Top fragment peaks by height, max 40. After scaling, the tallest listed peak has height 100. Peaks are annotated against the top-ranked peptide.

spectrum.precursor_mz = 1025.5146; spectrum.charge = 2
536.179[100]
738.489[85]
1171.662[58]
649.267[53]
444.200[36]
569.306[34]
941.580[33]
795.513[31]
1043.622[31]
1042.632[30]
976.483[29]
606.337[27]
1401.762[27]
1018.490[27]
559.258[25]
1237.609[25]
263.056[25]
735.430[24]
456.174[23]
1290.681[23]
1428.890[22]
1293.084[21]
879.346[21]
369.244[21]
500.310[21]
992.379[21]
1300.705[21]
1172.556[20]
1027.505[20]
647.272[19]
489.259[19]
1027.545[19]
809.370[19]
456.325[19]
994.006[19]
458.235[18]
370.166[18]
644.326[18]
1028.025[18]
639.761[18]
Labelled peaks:
456.325 → y4
536.179 → b4
649.267 → b5
879.346 → b7
941.580 → y9
1042.632 → y10
1171.662 → y11
1300.705 → y12
1401.762 → y13
Call: DM[Oxidation]LC[Carbamidomethyl]ITEETFGPLAPVIK
Match confidence: high
Mods: oxidation on M2 and carbamidomethylation on C4
Formula: C91H148N20O29S2
Precursor error: -0.8 ppm
Share of listed intensity explained: 32%
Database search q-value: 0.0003
Protein: Succinate-semialdehyde dehydrogenase, mitochondrial (Aldh5a1, Q8BWF0)
Residues: 419-436
Taxon: Mus musculus
Precursor neutral mass: 2049.015 Da
Residues whose order the peaks leave open: D1-C4, F10-A14, P15-K18

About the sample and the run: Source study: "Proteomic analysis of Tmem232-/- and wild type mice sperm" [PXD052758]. This sample is of Mus musculus origin. Conditions of this sample: material: sperm from caudal epididymis; time: 8 weeks old; multiplexed genotypes: Tmem232 knockout and wild type. The sample was digested using trypsin. Mass spectrometer: timsTOF Pro. Charge deconvolution was applied to those fragments whose charge was readable.